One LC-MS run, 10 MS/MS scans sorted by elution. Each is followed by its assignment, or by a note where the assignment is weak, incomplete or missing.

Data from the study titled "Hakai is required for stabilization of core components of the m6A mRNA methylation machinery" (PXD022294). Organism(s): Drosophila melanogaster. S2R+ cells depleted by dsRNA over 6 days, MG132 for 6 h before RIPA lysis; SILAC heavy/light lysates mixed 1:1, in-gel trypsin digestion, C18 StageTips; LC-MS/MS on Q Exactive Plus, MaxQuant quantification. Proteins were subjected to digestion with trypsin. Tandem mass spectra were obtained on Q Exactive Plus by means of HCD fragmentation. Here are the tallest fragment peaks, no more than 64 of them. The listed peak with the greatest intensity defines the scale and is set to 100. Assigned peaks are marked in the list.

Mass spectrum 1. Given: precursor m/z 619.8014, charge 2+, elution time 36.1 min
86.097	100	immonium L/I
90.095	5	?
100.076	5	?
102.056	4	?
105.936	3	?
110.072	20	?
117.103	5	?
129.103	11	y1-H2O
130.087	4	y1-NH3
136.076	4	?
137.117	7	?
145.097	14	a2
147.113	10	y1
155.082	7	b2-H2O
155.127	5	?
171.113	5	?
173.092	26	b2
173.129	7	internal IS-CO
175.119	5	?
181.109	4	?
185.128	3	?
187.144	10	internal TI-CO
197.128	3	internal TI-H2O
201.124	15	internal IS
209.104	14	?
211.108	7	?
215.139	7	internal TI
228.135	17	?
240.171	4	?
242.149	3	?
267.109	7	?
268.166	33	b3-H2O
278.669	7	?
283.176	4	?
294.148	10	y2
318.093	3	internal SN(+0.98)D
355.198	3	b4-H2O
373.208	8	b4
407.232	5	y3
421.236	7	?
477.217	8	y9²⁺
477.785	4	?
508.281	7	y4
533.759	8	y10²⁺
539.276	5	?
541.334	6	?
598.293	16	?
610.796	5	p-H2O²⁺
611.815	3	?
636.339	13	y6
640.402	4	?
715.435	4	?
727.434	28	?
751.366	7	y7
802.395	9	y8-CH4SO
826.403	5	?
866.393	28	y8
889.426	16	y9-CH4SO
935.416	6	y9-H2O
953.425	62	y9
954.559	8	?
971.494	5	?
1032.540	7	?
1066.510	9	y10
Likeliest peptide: ATISN(+0.98)DGATIM(+15.99)K
Confidence: confident, 99%
Also possible: none
PTMs: deamidation on N5 and oxidation on M11 | Elemental formula: C50H87N13O21S | Monoisotopic mass: 1237.5860 Da | Precursor error: +1.8 ppm | Intensity explained: 65%

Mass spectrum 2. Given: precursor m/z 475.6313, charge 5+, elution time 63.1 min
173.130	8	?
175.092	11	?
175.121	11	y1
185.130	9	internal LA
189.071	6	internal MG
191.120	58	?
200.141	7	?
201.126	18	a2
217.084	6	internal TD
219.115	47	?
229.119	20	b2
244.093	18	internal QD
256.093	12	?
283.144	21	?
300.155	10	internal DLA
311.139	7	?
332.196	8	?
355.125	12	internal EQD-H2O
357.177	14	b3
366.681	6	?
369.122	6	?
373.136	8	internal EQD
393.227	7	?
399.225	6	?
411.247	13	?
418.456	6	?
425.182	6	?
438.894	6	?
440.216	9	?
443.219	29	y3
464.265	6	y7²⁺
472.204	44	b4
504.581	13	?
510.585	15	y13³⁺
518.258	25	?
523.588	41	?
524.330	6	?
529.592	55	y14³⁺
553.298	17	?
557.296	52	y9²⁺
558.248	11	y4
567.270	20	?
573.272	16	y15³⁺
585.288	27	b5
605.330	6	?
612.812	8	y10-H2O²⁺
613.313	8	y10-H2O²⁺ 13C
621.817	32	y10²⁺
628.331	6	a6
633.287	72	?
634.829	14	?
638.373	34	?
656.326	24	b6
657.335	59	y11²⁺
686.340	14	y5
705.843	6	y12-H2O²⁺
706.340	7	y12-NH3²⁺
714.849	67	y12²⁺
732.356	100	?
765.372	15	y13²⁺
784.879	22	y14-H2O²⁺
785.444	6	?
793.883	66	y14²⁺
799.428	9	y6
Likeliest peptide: VEQDLAMGTDAEGEKIKDHMR via the M+1 peak
Confidence: confident, 99%
Also possible: none
PTMs: none | Elemental formula: C97H161N29O36S2 | Monoisotopic mass: 2372.1100 Da | Intensity explained: 55%

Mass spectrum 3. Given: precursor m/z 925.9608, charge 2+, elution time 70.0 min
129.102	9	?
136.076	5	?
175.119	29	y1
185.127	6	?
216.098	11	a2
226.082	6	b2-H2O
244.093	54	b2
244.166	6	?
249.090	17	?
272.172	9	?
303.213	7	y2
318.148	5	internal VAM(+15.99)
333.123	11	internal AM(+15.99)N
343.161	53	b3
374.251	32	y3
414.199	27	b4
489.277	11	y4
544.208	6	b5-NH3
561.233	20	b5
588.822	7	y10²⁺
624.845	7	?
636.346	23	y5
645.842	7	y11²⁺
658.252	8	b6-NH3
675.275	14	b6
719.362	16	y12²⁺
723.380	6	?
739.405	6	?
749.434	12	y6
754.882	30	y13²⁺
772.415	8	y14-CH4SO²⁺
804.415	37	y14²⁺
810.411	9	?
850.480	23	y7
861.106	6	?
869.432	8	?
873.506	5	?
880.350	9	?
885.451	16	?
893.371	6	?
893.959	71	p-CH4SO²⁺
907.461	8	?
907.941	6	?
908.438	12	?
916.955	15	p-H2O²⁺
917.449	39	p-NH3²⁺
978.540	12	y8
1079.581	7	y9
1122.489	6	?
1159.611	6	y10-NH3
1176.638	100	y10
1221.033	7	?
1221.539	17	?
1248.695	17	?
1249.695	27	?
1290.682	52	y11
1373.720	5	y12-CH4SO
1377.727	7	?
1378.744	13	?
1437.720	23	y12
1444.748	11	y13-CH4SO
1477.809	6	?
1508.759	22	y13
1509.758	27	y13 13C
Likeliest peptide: NQ(+0.98)VAM(+15.99)NPTQTIFDAKR
Confidence: leaning, 70%
Also possible: N(+0.98)QVAM(+15.99)NPTQTIFDAKR [doubtful, 30%]
Positional isomers that this scan does not fully resolve.

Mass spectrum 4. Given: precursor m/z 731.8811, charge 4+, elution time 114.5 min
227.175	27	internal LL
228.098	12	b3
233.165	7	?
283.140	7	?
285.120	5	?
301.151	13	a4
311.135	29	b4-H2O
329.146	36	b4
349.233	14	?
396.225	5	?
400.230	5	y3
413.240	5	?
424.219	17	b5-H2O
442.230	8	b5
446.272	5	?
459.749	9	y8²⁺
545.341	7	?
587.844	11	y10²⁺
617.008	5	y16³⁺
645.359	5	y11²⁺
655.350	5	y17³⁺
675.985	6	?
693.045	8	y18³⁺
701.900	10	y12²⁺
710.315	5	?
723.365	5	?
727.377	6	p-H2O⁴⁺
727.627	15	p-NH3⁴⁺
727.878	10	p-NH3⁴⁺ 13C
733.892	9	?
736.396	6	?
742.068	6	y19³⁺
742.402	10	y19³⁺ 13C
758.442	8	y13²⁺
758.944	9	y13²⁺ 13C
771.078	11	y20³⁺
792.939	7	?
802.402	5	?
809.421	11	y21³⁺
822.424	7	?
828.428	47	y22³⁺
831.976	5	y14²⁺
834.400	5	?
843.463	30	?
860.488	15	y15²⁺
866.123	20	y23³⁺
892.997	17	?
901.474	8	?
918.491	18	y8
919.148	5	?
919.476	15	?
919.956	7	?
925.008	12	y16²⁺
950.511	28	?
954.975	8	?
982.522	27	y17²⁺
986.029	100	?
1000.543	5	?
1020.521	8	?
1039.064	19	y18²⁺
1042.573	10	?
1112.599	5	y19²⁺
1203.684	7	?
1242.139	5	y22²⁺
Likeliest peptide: (+26.02)-SGGTLGDSFLDEGFLLDKKPGVHQPQR
Confidence: fairly confident, 85%
Also possible: none
PTMs: an acetaldehyde adduct on the N-terminus | Monoisotopic mass: 2923.4828 Da | Precursor error: +4.3 ppm | Intensity explained: 56%

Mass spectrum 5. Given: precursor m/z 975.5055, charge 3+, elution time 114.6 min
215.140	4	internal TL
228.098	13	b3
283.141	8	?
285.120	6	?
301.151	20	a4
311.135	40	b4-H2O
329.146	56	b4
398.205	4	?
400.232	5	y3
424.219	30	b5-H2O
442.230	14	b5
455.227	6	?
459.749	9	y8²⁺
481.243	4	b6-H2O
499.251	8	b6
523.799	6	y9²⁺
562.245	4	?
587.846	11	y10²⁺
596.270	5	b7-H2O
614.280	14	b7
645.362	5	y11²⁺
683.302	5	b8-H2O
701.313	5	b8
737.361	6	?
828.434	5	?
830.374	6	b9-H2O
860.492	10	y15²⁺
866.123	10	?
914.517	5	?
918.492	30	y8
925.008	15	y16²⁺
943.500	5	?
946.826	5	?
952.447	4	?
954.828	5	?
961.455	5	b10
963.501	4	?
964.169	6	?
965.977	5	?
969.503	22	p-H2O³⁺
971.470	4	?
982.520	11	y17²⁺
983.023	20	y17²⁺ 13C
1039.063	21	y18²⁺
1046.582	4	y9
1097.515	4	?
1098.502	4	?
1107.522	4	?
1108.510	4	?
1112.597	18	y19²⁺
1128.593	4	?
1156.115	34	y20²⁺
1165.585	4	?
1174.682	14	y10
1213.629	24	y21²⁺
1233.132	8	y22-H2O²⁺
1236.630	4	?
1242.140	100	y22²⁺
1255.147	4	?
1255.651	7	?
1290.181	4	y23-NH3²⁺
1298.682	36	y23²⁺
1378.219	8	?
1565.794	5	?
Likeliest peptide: (+26.02)-SGGTLGDSFLDEGFLLDKKPGVHQPQR
Confidence: fairly confident, 90%
Also possible: none
PTMs: an acetaldehyde adduct on the N-terminus | Monoisotopic mass: 2923.4828 Da | Precursor error: +4.0 ppm | Intensity explained: 81%

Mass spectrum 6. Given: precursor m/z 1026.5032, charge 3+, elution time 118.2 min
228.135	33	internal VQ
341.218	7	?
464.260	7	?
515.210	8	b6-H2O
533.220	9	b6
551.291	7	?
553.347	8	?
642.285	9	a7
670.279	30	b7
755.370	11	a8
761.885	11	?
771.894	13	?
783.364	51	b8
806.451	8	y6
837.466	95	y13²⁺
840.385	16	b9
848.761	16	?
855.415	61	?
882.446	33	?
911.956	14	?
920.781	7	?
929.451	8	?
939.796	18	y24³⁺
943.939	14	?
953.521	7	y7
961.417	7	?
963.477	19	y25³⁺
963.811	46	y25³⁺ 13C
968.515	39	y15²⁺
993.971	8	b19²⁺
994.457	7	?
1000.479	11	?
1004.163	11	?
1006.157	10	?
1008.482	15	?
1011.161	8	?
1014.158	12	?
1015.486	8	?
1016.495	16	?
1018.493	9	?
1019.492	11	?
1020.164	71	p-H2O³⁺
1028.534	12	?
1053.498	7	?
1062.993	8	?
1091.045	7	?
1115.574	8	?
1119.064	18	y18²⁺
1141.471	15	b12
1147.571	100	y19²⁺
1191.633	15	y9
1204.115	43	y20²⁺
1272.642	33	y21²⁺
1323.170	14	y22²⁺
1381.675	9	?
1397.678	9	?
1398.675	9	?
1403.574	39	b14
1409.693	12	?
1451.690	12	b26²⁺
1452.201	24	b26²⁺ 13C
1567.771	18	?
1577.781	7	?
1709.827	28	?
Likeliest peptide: STAGDTHLGGEDFDNRLVTHFVQEFKR via the M+1 peak
Confidence: fairly confident, 90%
Also possible: none
PTMs: none | Elemental formula: C134H202N40O44 | Monoisotopic mass: 3075.4799 Da | Intensity explained: 63%

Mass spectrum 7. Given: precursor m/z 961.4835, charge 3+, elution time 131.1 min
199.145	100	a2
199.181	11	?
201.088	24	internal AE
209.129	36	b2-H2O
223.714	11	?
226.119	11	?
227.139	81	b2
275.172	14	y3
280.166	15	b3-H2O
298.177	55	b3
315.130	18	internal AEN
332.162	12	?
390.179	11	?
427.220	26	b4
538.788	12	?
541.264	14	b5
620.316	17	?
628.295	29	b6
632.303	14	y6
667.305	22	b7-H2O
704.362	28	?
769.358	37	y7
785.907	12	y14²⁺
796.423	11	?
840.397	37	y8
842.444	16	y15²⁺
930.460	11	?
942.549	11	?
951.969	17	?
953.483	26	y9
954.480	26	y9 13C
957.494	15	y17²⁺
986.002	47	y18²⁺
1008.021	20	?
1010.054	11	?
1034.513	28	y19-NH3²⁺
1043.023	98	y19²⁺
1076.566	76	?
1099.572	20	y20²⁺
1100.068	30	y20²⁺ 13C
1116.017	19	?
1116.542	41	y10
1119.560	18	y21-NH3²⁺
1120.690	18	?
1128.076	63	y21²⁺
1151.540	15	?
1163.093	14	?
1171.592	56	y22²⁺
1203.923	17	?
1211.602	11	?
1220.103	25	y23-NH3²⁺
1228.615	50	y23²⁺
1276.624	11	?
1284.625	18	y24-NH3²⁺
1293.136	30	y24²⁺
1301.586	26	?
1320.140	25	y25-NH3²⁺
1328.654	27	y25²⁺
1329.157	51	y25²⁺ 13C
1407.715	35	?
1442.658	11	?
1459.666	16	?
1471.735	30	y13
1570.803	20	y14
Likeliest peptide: (+42.01)-ALAENSGINGTEIVNQLYLAHNNEAGK
Confidence: leaning, 70%
Also possible: none

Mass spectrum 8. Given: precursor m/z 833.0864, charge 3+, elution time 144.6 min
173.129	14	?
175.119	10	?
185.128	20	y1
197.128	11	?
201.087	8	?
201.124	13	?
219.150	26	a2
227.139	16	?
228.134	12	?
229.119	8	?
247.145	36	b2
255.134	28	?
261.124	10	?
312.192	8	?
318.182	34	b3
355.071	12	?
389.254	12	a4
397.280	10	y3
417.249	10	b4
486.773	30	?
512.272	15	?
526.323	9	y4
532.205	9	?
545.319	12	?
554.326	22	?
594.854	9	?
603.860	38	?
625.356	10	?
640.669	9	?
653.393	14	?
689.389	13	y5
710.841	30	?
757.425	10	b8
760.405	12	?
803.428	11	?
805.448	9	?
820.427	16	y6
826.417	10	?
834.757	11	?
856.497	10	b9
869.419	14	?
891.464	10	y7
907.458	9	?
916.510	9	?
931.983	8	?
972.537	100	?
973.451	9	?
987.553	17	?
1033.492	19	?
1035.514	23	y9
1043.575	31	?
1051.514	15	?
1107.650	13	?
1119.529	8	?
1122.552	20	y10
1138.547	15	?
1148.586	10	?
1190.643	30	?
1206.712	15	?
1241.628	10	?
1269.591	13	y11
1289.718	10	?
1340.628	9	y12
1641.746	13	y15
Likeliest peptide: VFAVSGPVVTAEAM(+15.99)SGSAMYELVR(+10.01)
Confidence: fairly confident, 90%
Also possible: VFAVSGPVVTAEAMSGSAM(+15.99)YELVR(+10.01) [doubtful, 5%]
Positional isomers that this scan does not fully resolve.
PTMs: oxidation on M14 and a heavy SILAC label on R24 | Elemental formula: C103[13C]6H175N23[15N]4O35S2 | Monoisotopic mass: 2496.2268 Da | Precursor error: +4.2 ppm | Intensity explained: 28%

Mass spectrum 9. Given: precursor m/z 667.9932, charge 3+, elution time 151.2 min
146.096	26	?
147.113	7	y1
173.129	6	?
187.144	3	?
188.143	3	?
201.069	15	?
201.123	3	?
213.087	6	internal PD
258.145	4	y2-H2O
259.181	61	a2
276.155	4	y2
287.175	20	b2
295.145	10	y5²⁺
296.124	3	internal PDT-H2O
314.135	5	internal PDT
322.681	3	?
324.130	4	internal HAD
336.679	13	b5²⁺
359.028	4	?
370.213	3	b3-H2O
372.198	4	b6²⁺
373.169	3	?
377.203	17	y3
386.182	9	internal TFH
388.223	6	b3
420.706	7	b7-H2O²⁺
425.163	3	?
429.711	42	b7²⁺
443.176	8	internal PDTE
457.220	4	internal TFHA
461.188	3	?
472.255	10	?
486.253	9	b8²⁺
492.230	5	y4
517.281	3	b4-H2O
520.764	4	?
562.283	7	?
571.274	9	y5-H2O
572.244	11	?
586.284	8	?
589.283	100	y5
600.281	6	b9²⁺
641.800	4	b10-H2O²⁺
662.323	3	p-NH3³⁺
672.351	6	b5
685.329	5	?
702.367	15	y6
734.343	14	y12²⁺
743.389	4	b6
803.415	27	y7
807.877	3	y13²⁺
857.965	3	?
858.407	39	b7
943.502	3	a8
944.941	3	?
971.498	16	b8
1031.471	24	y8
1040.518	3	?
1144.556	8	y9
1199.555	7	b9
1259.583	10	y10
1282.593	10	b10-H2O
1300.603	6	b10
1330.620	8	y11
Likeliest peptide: (+26.02)-LFTFHADIC(+125.05)TLPDTEK
Confidence: tentative, 45%
Also possible: none

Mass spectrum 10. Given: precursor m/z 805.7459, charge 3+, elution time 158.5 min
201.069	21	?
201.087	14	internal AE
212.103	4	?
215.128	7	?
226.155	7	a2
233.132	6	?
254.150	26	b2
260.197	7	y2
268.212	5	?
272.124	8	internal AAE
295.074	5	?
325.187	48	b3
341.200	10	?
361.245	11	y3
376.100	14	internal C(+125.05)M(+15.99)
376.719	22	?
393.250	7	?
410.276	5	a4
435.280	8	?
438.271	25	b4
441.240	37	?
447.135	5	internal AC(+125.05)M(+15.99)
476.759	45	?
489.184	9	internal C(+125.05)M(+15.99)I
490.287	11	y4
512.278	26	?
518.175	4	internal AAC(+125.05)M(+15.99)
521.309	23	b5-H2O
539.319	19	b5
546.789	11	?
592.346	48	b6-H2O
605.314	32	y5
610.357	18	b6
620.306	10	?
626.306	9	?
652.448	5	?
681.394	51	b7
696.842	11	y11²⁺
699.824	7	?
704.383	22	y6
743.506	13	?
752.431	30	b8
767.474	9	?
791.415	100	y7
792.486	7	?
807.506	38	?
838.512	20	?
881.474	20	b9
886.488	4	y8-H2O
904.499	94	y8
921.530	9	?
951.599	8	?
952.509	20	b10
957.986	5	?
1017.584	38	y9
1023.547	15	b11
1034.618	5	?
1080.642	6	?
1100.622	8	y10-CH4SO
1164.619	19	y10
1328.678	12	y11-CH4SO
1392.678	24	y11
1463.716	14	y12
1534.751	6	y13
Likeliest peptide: (+26.02)-INALTAAAEAAC(+125.05)M(+15.99)ILSVDETIK
Confidence: leaning, 80%
Also possible: none